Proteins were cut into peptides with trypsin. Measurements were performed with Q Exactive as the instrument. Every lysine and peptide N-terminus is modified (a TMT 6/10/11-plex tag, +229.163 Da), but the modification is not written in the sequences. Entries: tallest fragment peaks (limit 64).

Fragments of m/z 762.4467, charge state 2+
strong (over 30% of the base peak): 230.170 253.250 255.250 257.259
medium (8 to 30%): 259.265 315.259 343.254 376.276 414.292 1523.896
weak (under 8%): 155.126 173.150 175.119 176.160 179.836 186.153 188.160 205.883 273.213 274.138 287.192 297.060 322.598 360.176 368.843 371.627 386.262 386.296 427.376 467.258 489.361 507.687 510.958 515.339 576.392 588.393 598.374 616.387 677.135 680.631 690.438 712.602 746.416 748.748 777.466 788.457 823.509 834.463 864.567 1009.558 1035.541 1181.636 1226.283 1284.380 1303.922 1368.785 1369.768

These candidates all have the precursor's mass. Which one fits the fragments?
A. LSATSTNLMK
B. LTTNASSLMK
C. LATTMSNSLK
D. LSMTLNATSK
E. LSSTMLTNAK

Choose C, LATTMSNSLK. Totals of matched b and y ions: 3 for A, 3 for B, 13 for C, 3 for D and 3 for E.

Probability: 99%
Annotation:
* 376.28 = y1
* 489.36 = y2
* 576.39 = y3
* 690.44 = y4
* 777.47 = y5
* 1009.56 = y7
* 1181.64 = y9
* 343.25 = b1
* 414.29 = b2
* 515.34 = b3
* 616.39 = b4
* 834.46 = b6
* 1035.54 = b8
* 598.37 = b4-H2O
* 315.26 = a1
* 386.30 = a2
* 588.39 = a4
* 1523.90 = precursor
* 274.14 = internal-ATT
* 230.17 = tag ion